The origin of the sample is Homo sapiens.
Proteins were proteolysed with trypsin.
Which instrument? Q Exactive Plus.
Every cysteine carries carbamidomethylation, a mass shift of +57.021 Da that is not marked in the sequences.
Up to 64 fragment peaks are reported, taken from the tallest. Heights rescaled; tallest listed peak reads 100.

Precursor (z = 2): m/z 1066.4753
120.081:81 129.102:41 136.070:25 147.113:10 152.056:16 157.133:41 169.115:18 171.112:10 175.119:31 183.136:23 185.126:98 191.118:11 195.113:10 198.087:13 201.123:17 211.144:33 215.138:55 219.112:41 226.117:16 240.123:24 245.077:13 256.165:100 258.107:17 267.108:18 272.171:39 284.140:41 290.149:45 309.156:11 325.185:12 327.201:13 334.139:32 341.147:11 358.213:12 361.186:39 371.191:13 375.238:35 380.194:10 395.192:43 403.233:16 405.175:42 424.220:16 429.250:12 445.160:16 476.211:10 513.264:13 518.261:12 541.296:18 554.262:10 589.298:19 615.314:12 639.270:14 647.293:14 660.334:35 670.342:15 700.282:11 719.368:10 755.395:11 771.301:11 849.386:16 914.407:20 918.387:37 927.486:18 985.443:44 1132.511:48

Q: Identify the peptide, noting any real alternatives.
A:
#1 LAAFADALEFADEEKES(+79.97)PV | 99%

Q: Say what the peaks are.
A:
b3 256.165
b2 185.126
immonium F 120.081
y2 215.138
y10-H3PO4 1132.511
int(AAF) 290.149
y9-H3PO4 985.443
int(AFAD) 405.175
a2 157.133
int(AAFA) 361.186
b7 660.334
a4 375.238
int(FAD) 334.139
y8-H3PO4 914.407
b6 589.298
y5-H3PO4 541.296
int(ADA) 258.107
b4 403.233
y6-H3PO4 670.342
y5 639.270
int(ADAL) 371.191
b8-H2O 755.395